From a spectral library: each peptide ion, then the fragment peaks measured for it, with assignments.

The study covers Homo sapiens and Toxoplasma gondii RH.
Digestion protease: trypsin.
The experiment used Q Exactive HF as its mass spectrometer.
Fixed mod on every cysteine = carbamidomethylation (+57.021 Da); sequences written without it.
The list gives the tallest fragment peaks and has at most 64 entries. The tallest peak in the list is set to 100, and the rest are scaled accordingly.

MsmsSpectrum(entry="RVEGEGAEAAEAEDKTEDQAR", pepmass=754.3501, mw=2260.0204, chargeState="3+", peak_mz=[129.103,175.119,226.119,240.134,313.152,374.214,414.698,416.214,450.215,515.818,581.768,620.307,627.289,637.276,640.566,640.685,647.947,652.725,665.613,667.892,668.028,682.815,684.973,696.307,699.339,704.080,706.323,714.841,719.340,723.846,732.338,735.337,741.338,760.913,774.379,812.351,818.377,822.398,822.611,828.386,841.942,843.392,847.417,851.365,857.391,891.415,899.420,935.425,941.423,962.452,970.449,990.493,1039.506,1047.501,1071.503,1074.489,1091.498,1099.492,1110.811,1134.532,1162.535,1221.577,1291.581,1446.683], ab=[13,5,9,6,5,11,13,6,15,10,10,18,14,10,9,10,20,48,19,8,21,23,10,10,23,15,16,10,87,100,23,14,13,21,16,19,19,15,13,86,16,15,39,15,15,74,47,16,25,37,68,17,49,30,23,32,52,74,19,31,79,32,25,93], ion=["","y1","","","","y3","b8 2+","","b9 2+","","y10 2+","","","y11-H2O 2+","","","","","","","","","","","b7","","","","y6","","","","","","","","","","","b8","","","y7","","","","b9","b18-H2O 2+","","y8","b10","","","","a11","y9-NH3","y9","b11","","","y10","","y11",""])
Estimated probability: 99%

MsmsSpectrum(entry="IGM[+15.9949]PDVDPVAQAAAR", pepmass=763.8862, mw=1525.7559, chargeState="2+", peak_mz=[129.103,175.119,284.122,365.193,427.183,474.246,537.290,565.293,587.325,605.314,610.328,620.332,626.328,629.318,642.307,646.833,667.862,670.859,678.353,680.321,686.361,697.358,698.828,699.863,703.315,730.898,731.886,735.373,746.370,754.372,755.388,774.354,783.448,822.418,855.431,858.392,863.411,866.437,869.315,880.440,887.436,891.467,898.479,915.482,937.442,942.477,961.499,979.450,992.510,994.478,997.546,1000.518,1038.471,1055.553,1062.524,1081.515,1105.505,1112.577,1123.513,1129.566,1148.600,1177.613,1209.626,1228.627], ab=[3,3,3,3,6,5,3,3,5,5,3,5,3,6,2,4,7,3,3,4,5,3,5,14,2,17,25,7,9,6,8,14,96,13,6,2,2,6,3,12,21,12,28,2,5,16,3,4,12,31,17,14,8,13,7,9,6,15,27,26,10,15,100,6], ion=["","y1","","","PDVD internal","","","","y6","y12 2+","","","","","","","","","","","","","y14-NH3 2+","","","","p-CH4SO 2+","","","","","","y8","","","","","","","","","","y9","","","","","","","","y10","","","","","","","y11","","","","","y12",""])
Estimated probability: 99%